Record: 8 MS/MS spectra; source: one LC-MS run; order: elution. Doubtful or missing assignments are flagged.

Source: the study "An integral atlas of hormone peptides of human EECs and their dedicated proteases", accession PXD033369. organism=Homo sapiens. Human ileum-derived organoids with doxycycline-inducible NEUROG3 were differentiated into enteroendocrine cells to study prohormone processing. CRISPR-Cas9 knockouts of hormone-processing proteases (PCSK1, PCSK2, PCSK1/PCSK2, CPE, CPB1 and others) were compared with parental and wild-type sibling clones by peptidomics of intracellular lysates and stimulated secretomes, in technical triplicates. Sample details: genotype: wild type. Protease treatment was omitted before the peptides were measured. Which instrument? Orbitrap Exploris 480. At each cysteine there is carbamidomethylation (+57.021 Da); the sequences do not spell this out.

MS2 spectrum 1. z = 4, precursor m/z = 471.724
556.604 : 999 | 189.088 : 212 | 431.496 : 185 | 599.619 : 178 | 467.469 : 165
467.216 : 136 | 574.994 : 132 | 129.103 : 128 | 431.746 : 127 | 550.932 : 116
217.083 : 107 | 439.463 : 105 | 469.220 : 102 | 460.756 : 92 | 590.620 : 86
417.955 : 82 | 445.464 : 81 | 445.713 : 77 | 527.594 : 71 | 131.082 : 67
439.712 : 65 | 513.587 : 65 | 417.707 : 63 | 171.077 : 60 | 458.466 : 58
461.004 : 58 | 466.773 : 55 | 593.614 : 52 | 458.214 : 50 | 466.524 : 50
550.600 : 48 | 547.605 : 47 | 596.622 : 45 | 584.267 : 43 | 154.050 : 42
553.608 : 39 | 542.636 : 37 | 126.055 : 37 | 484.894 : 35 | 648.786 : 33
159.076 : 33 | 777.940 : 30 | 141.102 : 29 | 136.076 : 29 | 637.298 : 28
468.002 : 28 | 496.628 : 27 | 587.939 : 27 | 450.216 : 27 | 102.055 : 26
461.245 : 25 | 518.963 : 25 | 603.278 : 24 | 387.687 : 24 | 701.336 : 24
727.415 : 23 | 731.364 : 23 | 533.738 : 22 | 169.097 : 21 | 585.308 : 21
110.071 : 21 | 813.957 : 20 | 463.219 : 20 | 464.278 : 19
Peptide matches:
1. SESKRETEYGPCRRE - secure
Peaks accounted for:
mz,ion
387.69,y6^2+
469.22,y7^2+ +Y
533.74,y8^2+ +E
648.79,y10^2+ +ET
484.89,y11^3+ +R
527.59,y12^3+ +K
556.60,y13^3+ +S
417.71,y13^4+
599.62,y14^3+ +E
217.08,b2 +SE
584.27,b10^2+
189.09,a2
467.22,p-H2O^4+
467.47,p-NH3^4+
102.06,immonium E
136.08,immonium Y
417.96,y13^4+ isotope

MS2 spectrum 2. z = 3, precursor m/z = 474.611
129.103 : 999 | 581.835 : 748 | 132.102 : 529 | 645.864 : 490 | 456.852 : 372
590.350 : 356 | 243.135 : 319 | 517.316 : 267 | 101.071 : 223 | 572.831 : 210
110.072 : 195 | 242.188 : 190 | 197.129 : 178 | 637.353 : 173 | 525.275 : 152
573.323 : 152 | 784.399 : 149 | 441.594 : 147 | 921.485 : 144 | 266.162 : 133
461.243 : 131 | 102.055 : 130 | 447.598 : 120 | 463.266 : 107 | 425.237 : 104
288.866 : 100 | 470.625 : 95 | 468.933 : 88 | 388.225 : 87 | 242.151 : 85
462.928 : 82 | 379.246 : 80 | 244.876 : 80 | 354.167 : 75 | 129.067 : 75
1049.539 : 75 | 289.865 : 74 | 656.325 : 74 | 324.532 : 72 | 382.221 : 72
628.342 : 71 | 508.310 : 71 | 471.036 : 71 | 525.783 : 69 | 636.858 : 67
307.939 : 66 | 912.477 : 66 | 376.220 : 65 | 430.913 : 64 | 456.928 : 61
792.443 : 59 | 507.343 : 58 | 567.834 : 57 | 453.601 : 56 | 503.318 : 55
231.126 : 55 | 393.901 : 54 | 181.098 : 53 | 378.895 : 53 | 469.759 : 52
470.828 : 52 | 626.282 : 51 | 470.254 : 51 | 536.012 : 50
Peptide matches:
1. LKHKPKATEEQL - probable
Peaks accounted for:
mz,ion
132.10,y1 +L
242.19,b2 +LK
379.25,b3 +H
507.34,b4 +K
517.32,b9^2+
581.84,b10^2+ +E
645.86,b11^2+ +Q
242.15,y2-H2O
243.14,y2-NH3
508.31,b9-H2O^2+
572.83,b10-H2O^2+
573.32,b10-NH3^2+
636.86,b11-H2O^2+
637.35,b11-NH3^2+
468.93,p-NH3^3+
656.33,internal-PKATEE
101.07,immonium Q
102.06,immonium E
110.07,immonium H

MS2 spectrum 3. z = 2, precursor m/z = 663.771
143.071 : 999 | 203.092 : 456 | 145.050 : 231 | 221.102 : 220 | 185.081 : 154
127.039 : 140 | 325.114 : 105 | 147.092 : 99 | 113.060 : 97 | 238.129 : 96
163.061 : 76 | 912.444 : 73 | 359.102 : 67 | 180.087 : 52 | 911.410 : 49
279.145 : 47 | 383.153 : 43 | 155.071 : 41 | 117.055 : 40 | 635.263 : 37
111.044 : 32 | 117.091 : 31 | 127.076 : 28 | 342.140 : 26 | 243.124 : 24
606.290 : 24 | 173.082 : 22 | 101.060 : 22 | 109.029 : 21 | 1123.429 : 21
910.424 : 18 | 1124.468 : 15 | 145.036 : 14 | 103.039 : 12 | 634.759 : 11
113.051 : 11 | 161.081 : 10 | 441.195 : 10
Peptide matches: unassigned

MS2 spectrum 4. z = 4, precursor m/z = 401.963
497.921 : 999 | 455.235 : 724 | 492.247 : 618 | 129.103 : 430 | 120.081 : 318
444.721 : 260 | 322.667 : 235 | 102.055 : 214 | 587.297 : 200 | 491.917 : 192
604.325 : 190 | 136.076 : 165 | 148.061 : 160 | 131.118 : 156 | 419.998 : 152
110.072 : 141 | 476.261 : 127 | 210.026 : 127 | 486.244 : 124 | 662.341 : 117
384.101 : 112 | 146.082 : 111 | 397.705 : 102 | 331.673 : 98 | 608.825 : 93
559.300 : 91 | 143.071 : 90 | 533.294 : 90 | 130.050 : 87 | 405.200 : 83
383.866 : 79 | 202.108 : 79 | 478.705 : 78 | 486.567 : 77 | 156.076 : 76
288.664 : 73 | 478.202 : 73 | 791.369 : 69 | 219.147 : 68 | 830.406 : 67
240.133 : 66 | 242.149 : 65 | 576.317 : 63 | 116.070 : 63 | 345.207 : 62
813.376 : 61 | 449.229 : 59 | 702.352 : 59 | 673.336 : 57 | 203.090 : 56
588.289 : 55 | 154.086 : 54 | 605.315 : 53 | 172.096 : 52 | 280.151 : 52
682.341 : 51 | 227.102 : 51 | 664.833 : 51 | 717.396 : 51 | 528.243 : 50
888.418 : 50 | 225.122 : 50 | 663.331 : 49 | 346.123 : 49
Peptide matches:
1. LQVRGYPEEKKEE - probable
Peaks accounted for:
mz,ion
148.06,y1 +E
405.20,y3 +KE
533.29,y4 +K
662.34,y5 +E
331.67,y5^2+
791.37,y6 +E
888.42,y7 +P
444.72,y7^2+
682.34,y11^2+
455.24,y11^3+
497.92,y12^3+ +Q
242.15,b2 +LQ
717.40,b6
130.05,y1-H2O
322.67,y5-H2O^2+
673.34,y11-H2O^2+
225.12,b2-NH3
397.71,p-NH3^4+
227.10,internal-PE
476.26,internal-VRGY
102.06,immonium E
136.08,immonium Y

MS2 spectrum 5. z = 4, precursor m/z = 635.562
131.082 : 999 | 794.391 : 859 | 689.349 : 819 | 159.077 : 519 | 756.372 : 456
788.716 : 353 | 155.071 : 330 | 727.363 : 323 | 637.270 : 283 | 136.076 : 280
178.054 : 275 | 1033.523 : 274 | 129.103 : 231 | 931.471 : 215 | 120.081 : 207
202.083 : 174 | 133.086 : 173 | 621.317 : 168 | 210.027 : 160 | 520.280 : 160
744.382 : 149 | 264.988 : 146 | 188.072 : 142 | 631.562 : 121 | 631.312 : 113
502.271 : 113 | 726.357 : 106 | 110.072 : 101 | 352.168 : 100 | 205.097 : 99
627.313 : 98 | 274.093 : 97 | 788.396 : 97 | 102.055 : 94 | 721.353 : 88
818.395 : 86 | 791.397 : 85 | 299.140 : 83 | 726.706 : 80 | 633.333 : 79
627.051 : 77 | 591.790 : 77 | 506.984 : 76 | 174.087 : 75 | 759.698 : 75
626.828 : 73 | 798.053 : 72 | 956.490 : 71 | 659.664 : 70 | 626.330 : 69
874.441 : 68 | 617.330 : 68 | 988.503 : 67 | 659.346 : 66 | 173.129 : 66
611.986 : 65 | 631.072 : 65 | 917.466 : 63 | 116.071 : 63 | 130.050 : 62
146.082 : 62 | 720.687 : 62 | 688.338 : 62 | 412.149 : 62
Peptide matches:
1. SANSNPAMAPRERKAGCKNFFW - probable
Peaks accounted for:
mz,ion
205.10,y1 +W
352.17,y2 +F
1033.52,y17^2+
689.35,y17^3+
727.36,y18^3+ +N
756.37,y19^3+ +S
794.39,y20^3+ +N
159.08,b2 +SA
791.40,b15^2+
131.08,a2
631.31,p-NH3^4+
174.09,internal-NS-CO
202.08,internal-NS
102.06,immonium E
120.08,immonium F
631.56,p-NH3^4+ isotope

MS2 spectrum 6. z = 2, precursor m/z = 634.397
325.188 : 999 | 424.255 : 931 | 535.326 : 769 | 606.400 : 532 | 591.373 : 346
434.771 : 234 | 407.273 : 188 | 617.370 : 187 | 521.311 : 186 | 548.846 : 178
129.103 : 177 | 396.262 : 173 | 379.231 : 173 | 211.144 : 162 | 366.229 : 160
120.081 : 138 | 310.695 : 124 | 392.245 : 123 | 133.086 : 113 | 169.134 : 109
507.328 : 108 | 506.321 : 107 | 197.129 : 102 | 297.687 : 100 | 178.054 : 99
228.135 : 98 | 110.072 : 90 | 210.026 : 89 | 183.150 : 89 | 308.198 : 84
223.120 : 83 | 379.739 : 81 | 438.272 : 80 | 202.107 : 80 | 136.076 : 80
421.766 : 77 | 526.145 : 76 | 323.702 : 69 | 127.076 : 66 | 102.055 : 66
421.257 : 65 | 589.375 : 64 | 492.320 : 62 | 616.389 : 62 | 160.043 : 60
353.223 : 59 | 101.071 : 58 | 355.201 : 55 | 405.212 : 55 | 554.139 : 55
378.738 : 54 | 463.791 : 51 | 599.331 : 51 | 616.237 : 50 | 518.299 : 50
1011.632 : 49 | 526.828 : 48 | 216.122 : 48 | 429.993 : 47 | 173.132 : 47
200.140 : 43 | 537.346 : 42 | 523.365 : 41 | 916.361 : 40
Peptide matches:
1. VPQVPVIQLFK - favoured
Peaks accounted for:
mz,ion
535.33,y4
197.13,b2 +VP
325.19,b3 +Q
424.26,b4 +V
521.31,b5 +P
129.10,y1-H2O
518.30,y4-NH3
463.79,y8-NH3^2+
169.13,a2
396.26,a4
438.27,internal-PVIQ
101.07,immonium Q
120.08,immonium F

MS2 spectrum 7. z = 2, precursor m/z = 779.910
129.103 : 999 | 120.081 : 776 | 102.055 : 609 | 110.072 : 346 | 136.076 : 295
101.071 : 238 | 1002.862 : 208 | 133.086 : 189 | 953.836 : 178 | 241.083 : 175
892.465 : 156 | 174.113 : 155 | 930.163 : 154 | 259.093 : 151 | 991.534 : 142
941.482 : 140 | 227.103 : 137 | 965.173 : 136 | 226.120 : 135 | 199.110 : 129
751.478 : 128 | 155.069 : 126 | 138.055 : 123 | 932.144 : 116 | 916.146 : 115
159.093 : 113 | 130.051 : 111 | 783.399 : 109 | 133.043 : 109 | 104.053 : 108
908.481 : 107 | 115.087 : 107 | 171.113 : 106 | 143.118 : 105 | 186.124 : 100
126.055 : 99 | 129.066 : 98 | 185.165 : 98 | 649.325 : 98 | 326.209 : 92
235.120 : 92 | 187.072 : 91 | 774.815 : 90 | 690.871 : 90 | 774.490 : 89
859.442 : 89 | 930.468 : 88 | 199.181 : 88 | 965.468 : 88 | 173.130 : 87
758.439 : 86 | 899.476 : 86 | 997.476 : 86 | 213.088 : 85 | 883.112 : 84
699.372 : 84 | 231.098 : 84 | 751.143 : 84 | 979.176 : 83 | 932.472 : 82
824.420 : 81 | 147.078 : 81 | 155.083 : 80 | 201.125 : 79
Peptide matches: no reliable match

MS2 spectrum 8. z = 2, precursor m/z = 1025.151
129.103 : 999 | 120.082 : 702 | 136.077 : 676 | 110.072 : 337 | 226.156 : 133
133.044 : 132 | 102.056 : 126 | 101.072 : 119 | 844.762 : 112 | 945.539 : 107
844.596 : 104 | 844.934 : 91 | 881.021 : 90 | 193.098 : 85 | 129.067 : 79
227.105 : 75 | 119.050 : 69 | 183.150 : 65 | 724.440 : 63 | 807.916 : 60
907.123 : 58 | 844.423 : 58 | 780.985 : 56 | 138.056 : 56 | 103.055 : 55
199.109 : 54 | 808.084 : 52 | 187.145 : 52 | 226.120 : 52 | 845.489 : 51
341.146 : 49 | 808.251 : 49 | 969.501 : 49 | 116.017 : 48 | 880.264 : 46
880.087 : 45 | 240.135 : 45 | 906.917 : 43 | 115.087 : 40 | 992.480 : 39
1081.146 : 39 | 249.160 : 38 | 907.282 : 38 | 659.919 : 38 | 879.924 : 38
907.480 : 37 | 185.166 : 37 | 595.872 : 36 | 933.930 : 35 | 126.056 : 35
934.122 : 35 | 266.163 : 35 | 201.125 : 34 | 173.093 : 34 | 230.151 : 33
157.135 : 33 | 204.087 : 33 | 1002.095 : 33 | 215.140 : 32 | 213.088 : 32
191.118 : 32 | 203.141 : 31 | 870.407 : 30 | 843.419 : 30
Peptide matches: no peptide assigned